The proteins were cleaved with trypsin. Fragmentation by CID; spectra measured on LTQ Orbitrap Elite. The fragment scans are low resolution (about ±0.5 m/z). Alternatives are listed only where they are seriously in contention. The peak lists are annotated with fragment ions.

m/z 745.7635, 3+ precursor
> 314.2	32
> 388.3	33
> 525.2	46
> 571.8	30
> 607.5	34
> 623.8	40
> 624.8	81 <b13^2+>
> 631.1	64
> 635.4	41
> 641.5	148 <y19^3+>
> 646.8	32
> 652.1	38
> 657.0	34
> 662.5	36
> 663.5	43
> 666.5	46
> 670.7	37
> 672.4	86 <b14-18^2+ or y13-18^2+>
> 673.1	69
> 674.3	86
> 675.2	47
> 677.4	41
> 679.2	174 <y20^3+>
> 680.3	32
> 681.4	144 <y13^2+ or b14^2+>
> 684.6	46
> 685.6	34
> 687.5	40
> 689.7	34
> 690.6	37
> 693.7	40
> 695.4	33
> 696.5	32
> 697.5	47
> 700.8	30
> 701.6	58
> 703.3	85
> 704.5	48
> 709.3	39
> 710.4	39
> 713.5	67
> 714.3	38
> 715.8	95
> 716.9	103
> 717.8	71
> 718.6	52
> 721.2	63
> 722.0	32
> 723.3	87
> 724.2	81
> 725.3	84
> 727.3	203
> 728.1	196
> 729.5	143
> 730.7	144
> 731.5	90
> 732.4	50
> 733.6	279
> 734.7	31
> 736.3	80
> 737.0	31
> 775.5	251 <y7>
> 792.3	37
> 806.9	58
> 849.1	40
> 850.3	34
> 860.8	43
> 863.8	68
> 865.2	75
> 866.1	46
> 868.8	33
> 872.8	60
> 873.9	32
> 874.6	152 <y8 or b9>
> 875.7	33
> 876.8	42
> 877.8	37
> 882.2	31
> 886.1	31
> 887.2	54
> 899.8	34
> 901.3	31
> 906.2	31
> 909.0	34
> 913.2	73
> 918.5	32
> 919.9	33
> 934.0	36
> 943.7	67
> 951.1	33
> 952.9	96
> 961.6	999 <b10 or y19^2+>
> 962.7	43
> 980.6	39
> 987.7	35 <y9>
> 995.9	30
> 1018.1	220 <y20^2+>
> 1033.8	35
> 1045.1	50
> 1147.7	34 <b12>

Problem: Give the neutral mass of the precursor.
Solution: (m/z − 1.00728) × 3 = 2234.269 Da.

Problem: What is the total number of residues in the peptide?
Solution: 22 amino acid residues.

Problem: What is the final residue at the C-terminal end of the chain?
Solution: It is lysine (K).

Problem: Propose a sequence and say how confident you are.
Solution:
* TVIPVIGGHSGETIVPLFSLAK - 99%